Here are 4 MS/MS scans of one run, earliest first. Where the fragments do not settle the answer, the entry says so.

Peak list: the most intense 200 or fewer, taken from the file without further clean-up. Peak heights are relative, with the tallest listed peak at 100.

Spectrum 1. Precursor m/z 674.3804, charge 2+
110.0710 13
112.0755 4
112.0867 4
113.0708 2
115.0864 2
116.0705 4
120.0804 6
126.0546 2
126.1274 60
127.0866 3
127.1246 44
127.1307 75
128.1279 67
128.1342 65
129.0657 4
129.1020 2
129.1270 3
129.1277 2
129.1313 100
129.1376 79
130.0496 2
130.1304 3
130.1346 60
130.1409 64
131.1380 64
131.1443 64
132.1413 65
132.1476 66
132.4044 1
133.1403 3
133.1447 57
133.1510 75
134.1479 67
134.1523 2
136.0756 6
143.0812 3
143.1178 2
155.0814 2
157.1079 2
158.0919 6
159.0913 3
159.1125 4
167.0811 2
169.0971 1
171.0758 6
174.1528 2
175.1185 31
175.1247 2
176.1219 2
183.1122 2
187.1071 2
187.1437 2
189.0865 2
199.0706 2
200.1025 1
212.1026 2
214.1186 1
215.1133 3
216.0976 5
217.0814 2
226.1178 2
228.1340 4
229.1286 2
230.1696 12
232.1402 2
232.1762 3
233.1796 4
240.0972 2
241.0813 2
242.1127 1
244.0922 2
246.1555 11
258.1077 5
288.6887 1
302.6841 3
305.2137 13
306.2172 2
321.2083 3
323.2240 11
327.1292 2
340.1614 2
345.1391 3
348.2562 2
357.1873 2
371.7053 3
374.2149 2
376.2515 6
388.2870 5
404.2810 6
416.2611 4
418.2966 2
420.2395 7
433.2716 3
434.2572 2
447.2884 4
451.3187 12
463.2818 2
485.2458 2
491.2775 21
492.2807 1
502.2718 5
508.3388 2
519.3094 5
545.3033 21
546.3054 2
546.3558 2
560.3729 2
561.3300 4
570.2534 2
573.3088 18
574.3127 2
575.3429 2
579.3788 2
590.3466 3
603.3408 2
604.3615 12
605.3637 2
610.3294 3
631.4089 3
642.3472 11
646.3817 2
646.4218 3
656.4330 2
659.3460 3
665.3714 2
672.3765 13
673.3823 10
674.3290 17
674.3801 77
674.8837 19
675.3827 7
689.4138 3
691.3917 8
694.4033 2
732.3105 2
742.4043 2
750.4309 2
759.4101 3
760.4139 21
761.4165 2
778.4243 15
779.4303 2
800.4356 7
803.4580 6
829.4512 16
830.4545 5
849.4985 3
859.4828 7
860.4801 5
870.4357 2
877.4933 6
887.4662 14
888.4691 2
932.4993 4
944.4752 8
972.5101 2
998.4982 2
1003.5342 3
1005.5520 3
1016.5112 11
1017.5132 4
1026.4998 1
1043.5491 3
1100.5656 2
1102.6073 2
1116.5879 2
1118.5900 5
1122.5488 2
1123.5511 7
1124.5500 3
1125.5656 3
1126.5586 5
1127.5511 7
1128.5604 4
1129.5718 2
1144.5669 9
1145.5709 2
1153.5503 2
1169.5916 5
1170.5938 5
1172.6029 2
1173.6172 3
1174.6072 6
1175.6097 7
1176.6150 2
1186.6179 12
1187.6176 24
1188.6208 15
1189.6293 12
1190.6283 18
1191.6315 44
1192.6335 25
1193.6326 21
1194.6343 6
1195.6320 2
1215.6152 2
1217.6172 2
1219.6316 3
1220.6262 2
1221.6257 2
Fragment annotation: 112.0867 R-NH3 immonium, 126.1274 reporter, 127.1246 reporter, 127.1307 reporter, 128.1279 reporter, 128.1342 reporter, 129.1270 reporter, 129.1277 reporter, 129.1313 reporter, 129.1376 reporter, 130.1304 reporter, 130.1346 reporter, 130.1409 reporter, 131.1380 reporter, 131.1443 reporter, 132.1413 reporter, 132.1476 reporter, 133.1403 reporter, 133.1447 reporter, 133.1510 reporter, 134.1479 reporter, 134.1523 reporter, 157.1079 y1-H2O, 158.0919 y1-NH3, 175.1185 y1, 176.1219 y1 isotope, 215.1133 y2-NH3, 232.1402 y2, 305.2137 cleaved tag, 306.2172 cleaved tag isotope, 404.2810 b1, 416.2611 y4, 519.3094 b2, 545.3033 y5, 546.3054 y5 isotope, 590.3466 b3, 659.3460 y7, 665.3714 prec-H2O++, 674.3801 prec++, 674.8837 prec++ isotope, 675.3827 prec++ 2nd isotope, 689.4138 b4, 803.4580 b6, 829.4512 y9, 830.4545 y9 isotope, 932.4993 b7, 944.4752 y10, 1003.5342 b8
Leading candidate: [TMTpro]-VDAVGGEALGR [99%]
Modified residues: a TMTpro tag on the N-terminus
Bonds covered: 9 of 10

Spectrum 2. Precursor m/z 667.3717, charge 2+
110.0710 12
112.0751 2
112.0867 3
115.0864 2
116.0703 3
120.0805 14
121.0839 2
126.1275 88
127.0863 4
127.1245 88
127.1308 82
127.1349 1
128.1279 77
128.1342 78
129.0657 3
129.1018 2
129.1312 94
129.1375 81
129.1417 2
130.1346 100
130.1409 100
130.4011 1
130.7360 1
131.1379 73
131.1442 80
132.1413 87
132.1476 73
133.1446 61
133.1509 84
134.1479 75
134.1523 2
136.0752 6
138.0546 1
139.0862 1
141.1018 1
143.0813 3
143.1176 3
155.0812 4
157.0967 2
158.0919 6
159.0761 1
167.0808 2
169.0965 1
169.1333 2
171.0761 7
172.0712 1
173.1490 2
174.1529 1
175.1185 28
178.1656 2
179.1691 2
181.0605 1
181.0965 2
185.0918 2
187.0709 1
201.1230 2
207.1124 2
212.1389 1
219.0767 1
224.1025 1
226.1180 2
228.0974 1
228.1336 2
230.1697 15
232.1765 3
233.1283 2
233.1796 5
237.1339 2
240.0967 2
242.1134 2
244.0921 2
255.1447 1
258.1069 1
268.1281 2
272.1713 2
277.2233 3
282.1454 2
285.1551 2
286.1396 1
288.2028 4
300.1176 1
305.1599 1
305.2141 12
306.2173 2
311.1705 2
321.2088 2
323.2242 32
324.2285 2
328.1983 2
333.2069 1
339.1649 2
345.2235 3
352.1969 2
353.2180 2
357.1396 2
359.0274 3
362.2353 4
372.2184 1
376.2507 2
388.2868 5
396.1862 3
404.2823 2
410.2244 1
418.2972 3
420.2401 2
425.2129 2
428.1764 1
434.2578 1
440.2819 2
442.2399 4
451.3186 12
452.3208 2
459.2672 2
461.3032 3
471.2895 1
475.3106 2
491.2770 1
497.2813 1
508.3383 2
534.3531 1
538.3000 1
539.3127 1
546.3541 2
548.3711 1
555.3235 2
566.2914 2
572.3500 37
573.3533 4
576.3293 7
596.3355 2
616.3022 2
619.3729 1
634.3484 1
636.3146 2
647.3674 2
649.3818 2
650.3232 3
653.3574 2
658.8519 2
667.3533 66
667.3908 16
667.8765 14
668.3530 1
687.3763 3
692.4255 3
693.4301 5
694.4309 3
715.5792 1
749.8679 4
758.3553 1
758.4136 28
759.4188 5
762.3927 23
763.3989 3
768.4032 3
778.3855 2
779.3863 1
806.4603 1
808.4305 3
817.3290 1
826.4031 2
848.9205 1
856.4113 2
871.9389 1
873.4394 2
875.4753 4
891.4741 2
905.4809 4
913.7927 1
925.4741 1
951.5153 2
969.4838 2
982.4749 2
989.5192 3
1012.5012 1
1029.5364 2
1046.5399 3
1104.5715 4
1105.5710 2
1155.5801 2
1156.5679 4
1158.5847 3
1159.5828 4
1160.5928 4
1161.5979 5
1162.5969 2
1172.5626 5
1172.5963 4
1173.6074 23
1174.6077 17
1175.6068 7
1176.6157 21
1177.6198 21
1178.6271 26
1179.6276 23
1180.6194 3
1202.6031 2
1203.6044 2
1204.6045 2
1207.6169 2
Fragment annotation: 112.0867 R-NH3 immonium, 126.1275 reporter, 127.1245 reporter, 127.1308 reporter, 127.1349 reporter, 128.1279 reporter, 128.1342 reporter, 129.1312 reporter, 129.1375 reporter, 129.1417 reporter, 130.1346 reporter, 130.1409 reporter, 131.1379 reporter, 131.1442 reporter, 132.1413 reporter, 132.1476 reporter, 133.1446 reporter, 133.1509 reporter, 134.1479 reporter, 134.1523 reporter, 158.0919 y1-NH3, 175.1185 y1, 285.1551 int. ING, 286.1396 int. VDA, 288.2028 y2, 305.2141 cleaved tag, 306.2173 cleaved tag isotope, 328.1983 y3-NH3, 345.2235 y3, 362.2353 b1, 442.2399 y4-NH3, 459.2672 y4, 461.3032 b2, 555.3235 y5-NH3, 572.3500 y5, 573.3533 y5 isotope, 576.3293 b3, 619.3729 a4, 647.3674 b4, 658.8519 prec-NH3++, 687.3763 y6, 758.4136 y7, 759.4188 y7 isotope, 762.3927 b5, 763.3989 b5 isotope, 856.4113 y8-NH3, 873.4394 y8, 875.4753 b6, 989.5192 b7, 1046.5399 b8
Leading candidate: [TMTpro]-GVDADINGLR [99%]
Modified residues: a TMTpro tag on the N-terminus
Bonds covered: 9 of 9

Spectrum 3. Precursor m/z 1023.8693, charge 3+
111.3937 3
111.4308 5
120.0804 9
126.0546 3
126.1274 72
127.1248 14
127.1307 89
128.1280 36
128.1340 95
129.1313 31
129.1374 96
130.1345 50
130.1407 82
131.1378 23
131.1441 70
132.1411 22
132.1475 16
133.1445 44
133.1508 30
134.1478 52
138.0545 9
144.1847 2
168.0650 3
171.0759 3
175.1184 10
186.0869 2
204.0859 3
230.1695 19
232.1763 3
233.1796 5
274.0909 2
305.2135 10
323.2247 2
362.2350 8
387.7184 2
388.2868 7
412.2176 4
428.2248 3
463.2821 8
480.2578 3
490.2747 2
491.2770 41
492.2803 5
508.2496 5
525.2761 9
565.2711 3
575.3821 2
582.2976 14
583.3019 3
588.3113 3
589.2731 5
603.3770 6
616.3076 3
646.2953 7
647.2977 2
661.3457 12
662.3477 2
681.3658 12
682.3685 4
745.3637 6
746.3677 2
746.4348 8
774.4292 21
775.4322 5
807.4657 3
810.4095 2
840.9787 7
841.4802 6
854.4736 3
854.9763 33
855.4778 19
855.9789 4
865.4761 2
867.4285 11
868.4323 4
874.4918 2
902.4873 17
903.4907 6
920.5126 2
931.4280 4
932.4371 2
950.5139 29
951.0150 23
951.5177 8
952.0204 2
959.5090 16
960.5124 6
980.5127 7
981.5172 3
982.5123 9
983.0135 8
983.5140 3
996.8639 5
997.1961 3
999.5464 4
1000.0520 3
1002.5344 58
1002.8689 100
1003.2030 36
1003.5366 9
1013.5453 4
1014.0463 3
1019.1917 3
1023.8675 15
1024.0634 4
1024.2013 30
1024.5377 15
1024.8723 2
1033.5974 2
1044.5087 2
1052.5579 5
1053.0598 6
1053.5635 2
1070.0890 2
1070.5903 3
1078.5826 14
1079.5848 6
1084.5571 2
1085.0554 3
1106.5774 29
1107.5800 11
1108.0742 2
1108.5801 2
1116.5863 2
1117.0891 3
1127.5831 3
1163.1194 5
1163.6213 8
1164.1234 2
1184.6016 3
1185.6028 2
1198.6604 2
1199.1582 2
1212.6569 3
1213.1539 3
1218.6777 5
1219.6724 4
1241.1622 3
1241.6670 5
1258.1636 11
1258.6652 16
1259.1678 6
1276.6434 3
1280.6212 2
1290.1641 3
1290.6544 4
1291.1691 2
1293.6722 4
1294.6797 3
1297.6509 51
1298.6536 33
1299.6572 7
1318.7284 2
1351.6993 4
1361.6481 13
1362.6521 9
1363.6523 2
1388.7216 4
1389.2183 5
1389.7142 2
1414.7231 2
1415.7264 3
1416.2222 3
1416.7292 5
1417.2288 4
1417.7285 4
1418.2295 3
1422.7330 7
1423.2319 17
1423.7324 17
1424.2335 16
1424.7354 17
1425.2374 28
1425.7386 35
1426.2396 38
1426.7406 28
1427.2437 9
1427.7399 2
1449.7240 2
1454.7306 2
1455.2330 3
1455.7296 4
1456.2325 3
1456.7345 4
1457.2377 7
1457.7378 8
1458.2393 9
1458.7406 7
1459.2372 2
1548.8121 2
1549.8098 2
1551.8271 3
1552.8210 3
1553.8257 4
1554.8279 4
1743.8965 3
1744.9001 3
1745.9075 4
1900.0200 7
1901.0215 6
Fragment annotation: 120.0804 F immonium, 126.1274 reporter, 127.1248 reporter, 127.1307 reporter, 128.1280 reporter, 128.1340 reporter, 129.1313 reporter, 129.1374 reporter, 130.1345 reporter, 130.1407 reporter, 131.1378 reporter, 131.1441 reporter, 132.1411 reporter, 132.1475 reporter, 133.1445 reporter, 133.1508 reporter, 134.1478 reporter, 175.1184 y1, 305.2135 cleaved tag, 362.2350 b1, 412.2176 int. P[Oxidation]GLQ, 428.2248 y4-CH4SO, 463.2821 a2, 491.2770 b2, 492.2803 b2 isotope, 525.2761 y5-CH4SO, 582.2976 y6-CH4SO, 583.3019 y6-CH4SO isotope, 589.2731 y5, 603.3770 int. P[Oxidation]GK[TMTpro], 616.3076 int. P[Oxidation]GLQGF, 646.2953 y6, 647.2977 y6 isotope, 661.3457 b4, 662.3477 b4 isotope, 681.3658 y7-CH4SO, 682.3685 y7-CH4SO isotope, 745.3637 y7, 746.3677 y7 isotope, 746.4348 a5, 774.4292 b5, 775.4322 b5 isotope, 810.4095 y8-CH4SO, 854.9763 b11++, 855.4778 b11++ isotope, 855.9789 b11++ 2nd isotope, 867.4285 y9-CH4SO, 868.4323 y9-CH4SO isotope, 874.4918 a6, 902.4873 b6, 903.4907 b6 isotope, 920.5126 int. P[Oxidation]GK[TMTpro]P[Oxidation]GF, 931.4280 y9, 932.4371 y9 isotope, 950.5139 y16-CH4SO++, 951.0150 y16-CH4SO++ isotope, 951.5177 y16-CH4SO++ 2nd isotope, 952.0204 y16-CH4SO++ 3rd isotope, 959.5090 b7, 960.5124 b7 isotope, 980.5127 y10-CH4SO, 981.5172 y10-CH4SO isotope, 982.5123 y16++, 983.0135 y16++ isotope, 983.5140 y16++ 2nd isotope, 1002.5344 prec-CH4SO+++, 1002.8689 prec-CH4SO+++ isotope, 1003.2030 prec-CH4SO+++ 2nd isotope, 1003.5366 prec-CH4SO+++ 3rd isotope, 1013.5453 b14++, 1014.0463 b14++ isotope, 1023.8675 prec+++, 1024.2013 prec+++ isotope, 1024.5377 prec+++ 2nd isotope, 1024.8723 prec+++ 3rd isotope, 1044.5087 y10, 1052.5579 y18-CH4SO++, 1053.0598 y18-CH4SO++ isotope, 1053.5635 y18-CH4SO++ 2nd isotope, 1070.0890 b15++, 1070.5903 b15++ isotope, 1078.5826 a8, 1079.5848 a8 isotope, 1084.5571 y18++, 1085.0554 y18++ isotope, 1106.5774 b8, 1107.5800 b8 isotope, 1108.5801 b8 2nd isotope, 1127.5831 y11-CH4SO, 1163.1194 b17++, 1163.6213 b17++ isotope, 1164.1234 b17++ 2nd isotope, 1184.6016 y12-CH4SO, 1185.6028 y12-CH4SO isotope, 1212.6569 b18++, 1213.1539 b18++ isotope, 1241.1622 b19++, 1241.6670 b19++ isotope, 1258.1636 y22-CH4SO++, 1258.6652 y22-CH4SO++ isotope, 1259.1678 y22-CH4SO++ 2nd isotope, 1276.6434 b10, 1290.1641 y22++, 1290.6544 y22++ isotope, 1297.6509 y13-CH4SO, 1298.6536 y13-CH4SO isotope, 1299.6572 y13-CH4SO 2nd isotope, 1361.6481 y13, 1362.6521 y13 isotope, 1363.6523 y13 2nd isotope, 1900.0200 y16-CH4SO, 1901.0215 y16-CH4SO isotope
Leading candidate: [TMTpro]-GEP[Oxidation]GLQGFP[Oxidation]GK[TMTpro]P[Oxidation]GFLGEVGPP[Oxidation]GM[Oxidation]R [55%]; [TMTpro]-GEP[Oxidation]GLQGFP[Oxidation]GK[TMTpro]P[Oxidation]GFLGEVGP[Oxidation]P[Oxidation]GMR [15%]
The site of the modification is ambiguous.

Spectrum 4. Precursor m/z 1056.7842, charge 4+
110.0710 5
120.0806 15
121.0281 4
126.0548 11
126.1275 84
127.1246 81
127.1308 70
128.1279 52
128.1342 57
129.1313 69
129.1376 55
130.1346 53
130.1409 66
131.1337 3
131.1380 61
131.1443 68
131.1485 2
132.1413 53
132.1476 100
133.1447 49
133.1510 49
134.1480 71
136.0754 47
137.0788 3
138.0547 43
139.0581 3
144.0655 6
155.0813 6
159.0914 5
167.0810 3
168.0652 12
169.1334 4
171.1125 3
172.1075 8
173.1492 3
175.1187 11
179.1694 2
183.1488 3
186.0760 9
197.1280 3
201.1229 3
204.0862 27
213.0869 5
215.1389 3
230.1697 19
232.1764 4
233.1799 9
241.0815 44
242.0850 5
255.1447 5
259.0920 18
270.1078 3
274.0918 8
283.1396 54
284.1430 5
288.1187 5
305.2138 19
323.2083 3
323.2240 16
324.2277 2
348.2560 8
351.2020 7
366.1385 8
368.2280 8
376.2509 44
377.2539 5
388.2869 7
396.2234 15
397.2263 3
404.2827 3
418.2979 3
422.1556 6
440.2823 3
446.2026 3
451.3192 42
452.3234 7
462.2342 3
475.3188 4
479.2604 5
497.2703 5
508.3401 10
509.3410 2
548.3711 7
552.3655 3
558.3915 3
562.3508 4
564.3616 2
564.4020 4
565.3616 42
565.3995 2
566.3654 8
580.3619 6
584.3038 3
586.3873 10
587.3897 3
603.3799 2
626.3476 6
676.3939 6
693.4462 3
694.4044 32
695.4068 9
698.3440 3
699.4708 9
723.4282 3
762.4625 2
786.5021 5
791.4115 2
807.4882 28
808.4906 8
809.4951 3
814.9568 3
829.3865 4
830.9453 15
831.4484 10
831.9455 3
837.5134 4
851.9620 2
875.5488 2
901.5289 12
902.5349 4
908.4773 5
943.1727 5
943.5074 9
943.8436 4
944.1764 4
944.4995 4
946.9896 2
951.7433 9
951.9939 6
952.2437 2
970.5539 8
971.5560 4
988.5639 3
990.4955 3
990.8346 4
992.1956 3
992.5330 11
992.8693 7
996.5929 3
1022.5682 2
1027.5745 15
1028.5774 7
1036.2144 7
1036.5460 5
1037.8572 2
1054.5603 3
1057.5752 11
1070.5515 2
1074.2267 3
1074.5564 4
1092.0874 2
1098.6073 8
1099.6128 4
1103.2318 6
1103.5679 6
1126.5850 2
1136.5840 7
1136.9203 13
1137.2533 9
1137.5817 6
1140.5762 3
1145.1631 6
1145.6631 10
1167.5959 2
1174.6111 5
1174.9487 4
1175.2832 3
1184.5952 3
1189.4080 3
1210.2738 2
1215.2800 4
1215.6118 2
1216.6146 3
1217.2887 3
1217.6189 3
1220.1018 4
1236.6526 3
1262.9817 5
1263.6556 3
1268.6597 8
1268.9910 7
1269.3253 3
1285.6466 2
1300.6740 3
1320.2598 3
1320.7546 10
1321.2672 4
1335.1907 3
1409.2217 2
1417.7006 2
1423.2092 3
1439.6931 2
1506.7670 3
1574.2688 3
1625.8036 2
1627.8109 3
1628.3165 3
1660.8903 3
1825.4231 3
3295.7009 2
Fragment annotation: 120.0806 F immonium, 126.1275 reporter, 127.1246 reporter, 127.1308 reporter, 128.1279 reporter, 128.1342 reporter, 129.1313 reporter, 129.1376 reporter, 130.1346 reporter, 130.1409 reporter, 131.1337 reporter, 131.1380 reporter, 131.1443 reporter, 131.1485 reporter, 132.1413 reporter, 132.1476 reporter, 133.1447 reporter, 133.1510 reporter, 134.1480 reporter, 136.0754 Y immonium, 137.0788 Y immonium isotope, 305.2138 cleaved tag, 324.2277 int. PIL, 348.2560 a1, 376.2509 b1, 377.2539 b1 isotope, 451.3192 y1, 452.3234 y1 isotope, 508.3401 y2, 509.3410 y2 isotope, 558.3915 a3, 565.3616 y3, 566.3654 y3 isotope, 586.3873 b3, 587.3897 b3 isotope, 676.3939 y4-H2O, 694.4044 y4, 695.4068 y4 isotope, 699.4708 b4, 786.5021 b5, 807.4882 y5, 808.4906 y5 isotope, 809.4951 y5 2nd isotope, 901.5289 b6, 902.5349 b6 isotope, 970.5539 y6, 971.5560 y6 isotope, 988.5639 b7, 1027.5745 y7, 1028.5774 y7 isotope, 1098.6073 y8, 1099.6128 y8 isotope, 1136.5840 b16++, 1335.1907 b20-H2O++
Leading candidate: [TMTpro]-APILSDSSC[Carbamidomethyl]K[TMTpro]SAYPGQ[Deamidated]ITSNMFC[Carbamidomethyl]AGYLEGGK[TMTpro] picked at isotope +1 [45%]; [TMTpro]-APILSDSSC[Carbamidomethyl]K[TMTpro]SAYPGQITSN[Deamidated]MFC[Carbamidomethyl]AGYLEGGK[TMTpro] picked at isotope +1 [35%]; [TMTpro]-APILSDSSC[Carbamidomethyl]K[TMTpro]SAYPGQ[Deamidated]ITSN[Deamidated]MFC[Carbamidomethyl]AGYLEGGK[TMTpro] [5%]
Deamidation and a 13C precursor both add about 1 Da.

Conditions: The analysed material came from Homo sapiens. Proteins were subjected to digestion with trypsin. Fragmentation by HCD; spectra measured on Orbitrap Exploris 480.